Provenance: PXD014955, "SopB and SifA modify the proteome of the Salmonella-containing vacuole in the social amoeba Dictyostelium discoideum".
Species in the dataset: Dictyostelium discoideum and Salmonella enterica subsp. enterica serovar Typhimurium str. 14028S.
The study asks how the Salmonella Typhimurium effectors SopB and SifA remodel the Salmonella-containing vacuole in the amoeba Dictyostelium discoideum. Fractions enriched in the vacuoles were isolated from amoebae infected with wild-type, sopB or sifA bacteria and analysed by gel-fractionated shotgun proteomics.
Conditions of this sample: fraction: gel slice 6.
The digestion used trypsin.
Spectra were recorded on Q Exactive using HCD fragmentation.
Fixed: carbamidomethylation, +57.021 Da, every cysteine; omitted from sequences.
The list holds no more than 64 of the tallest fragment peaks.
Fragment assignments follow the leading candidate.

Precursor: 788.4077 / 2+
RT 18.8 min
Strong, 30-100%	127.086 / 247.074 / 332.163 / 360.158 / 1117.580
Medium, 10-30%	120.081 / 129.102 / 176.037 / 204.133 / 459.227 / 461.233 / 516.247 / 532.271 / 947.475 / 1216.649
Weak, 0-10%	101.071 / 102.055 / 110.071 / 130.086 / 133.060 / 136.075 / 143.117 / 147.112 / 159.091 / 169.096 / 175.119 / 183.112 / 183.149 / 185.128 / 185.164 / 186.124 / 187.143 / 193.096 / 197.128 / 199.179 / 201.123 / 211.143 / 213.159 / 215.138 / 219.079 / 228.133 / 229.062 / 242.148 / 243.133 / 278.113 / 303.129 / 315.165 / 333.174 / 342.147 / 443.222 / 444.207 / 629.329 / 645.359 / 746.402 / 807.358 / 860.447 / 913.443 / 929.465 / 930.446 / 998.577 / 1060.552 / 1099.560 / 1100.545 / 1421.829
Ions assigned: y1 +K at 147.112; y2 +G at 204.133; y3 +E at 333.174; y4 +Q at 461.233; y5 +A at 532.271; y6 +L at 645.359; y7 +T at 746.402; y8 +N at 860.447; y9 +S at 947.475; y10 +L at 1060.552; y11 +G at 1117.580; y12 +V at 1216.649; b1 +[Formyl]-M[Oxidation] at 176.037; b2 +A at 247.074; b3 +L at 360.158; b4 +V at 459.227; b5 +G at 516.247; b6 +L at 629.329; y1-H2O at 129.102; y1-NH3 at 130.086; y2-H2O at 186.124; y3-H2O at 315.165; y4-H2O at 443.222; y4-NH3 at 444.207; y9-H2O at 929.465; y9-NH3 at 930.446; y11-H2O at 1099.560; y11-NH3 at 1100.545; b2-H2O at 229.062; b3-H2O at 342.147; b9-H2O at 913.443; a2 at 219.079; a3 at 332.163; internal-LS-H2O at 183.112; internal-AL at 185.128; internal-LV-CO at 185.164; internal-TL-CO at 187.143; internal-TL-H2O at 197.128; internal-LS at 201.123; internal-LV at 213.159; internal-TL at 215.138; internal-SNT at 303.129; Q immonium at 101.071; E immonium at 102.055
Ranked matches:
1. [Formyl]-M[Oxidation]ALVGLSNTLAQEGK	90%
Modifications: formylation on the N-terminus and oxidation on M1
Precursor error: +2.2 ppm
Matched intensity: 81%